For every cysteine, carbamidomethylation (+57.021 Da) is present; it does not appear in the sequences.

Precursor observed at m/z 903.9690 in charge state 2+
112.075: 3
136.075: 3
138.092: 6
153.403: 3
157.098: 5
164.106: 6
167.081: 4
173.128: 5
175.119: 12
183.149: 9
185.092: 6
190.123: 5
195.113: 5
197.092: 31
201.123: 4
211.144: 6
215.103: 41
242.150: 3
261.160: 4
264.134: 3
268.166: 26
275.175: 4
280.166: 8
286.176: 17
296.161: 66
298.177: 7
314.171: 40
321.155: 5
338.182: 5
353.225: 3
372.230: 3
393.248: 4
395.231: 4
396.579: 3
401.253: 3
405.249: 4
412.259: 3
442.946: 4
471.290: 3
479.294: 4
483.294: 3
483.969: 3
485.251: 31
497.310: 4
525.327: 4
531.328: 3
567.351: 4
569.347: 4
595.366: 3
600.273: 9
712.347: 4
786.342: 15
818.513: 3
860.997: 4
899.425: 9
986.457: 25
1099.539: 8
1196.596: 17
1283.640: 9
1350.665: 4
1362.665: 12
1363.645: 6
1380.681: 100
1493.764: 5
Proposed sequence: [+42.0106]-ATVIPSPLSLGEDFYR
Assignment confidence: 99%
Other candidates: none found
PTMs: acetylation on the N-terminus
Elemental formula: C83H127N19O26
Mass error: +1.9 ppm
Share of listed intensity explained: 77%
Backbone bonds with an ion: 12 of 15
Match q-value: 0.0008
Protein match: Zinc finger protein neuro-d4 (Dpf1, Q9QX66)
Residues: 2-17
Species: Mus musculus
Stretches of unproven order: A1-T2, P5-S6, G11-E12
What each peak is:
112.075: 3 <unknown>
136.075: 3 <imm. Y>
138.092: 6 <unknown>
153.403: 3 <unknown>
157.098: 5 <internal PS-CO>
164.106: 6 <unknown>
167.081: 4 <internal PS-H2O>
173.128: 5 <internal TV-CO>
175.119: 12 <y1>
183.149: 9 <internal IP-CO>
185.092: 6 <internal PS>
190.123: 5 <unknown>
195.113: 5 <unknown>
197.092: 31 <b2-H2O>
201.123: 4 <internal TV>
211.144: 6 <internal IP>
215.103: 41 <b2>
242.150: 3 <unknown>
261.160: 4 <unknown>
264.134: 3 <unknown>
268.166: 26 <unknown>
275.175: 4 <unknown>
280.166: 8 <internal IPS-H2O>
286.176: 17 <a3>
296.161: 66 <b3-H2O>
298.177: 7 <internal IPS>
314.171: 40 <b3>
321.155: 5 <y2-NH3>
338.182: 5 <y2>
353.225: 3 <unknown>
372.230: 3 <unknown>
393.248: 4 <unknown>
395.231: 4 <internal IPSP>
396.579: 3 <unknown>
401.253: 3 <unknown>
405.249: 4 <unknown>
412.259: 3 <unknown>
442.946: 4 <unknown>
471.290: 3 <unknown>
479.294: 4 <unknown>
483.294: 3 <unknown>
483.969: 3 <unknown>
485.251: 31 <y3>
497.310: 4 <unknown>
525.327: 4 <unknown>
531.328: 3 <unknown>
567.351: 4 <unknown>
569.347: 4 <unknown>
595.366: 3 <unknown>
600.273: 9 <y4>
712.347: 4 <unknown>
786.342: 15 <y6>
818.513: 3 <unknown>
860.997: 4 <unknown>
899.425: 9 <y7>
986.457: 25 <y8>
1099.539: 8 <y9>
1196.596: 17 <y10>
1283.640: 9 <unknown>
1350.665: 4 <unknown>
1362.665: 12 <y12-H2O>
1363.645: 6 <y12-NH3>
1380.681: 100 <y12>
1493.764: 5 <y13>

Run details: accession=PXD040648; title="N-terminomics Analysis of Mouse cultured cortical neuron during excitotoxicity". Organism of origin: Mus musculus. Sample conditions: strain: C57BL/6; material: primary cortical neurons (embryonic, 7 days in vitro); medium: neurobasal medium with B27; extract: N-terminal peptide enrichment (TAILS); fraction: fraction 1. The sample was digested using trypsin. Fragment spectra were generated by HCD and measured on LTQ Orbitrap.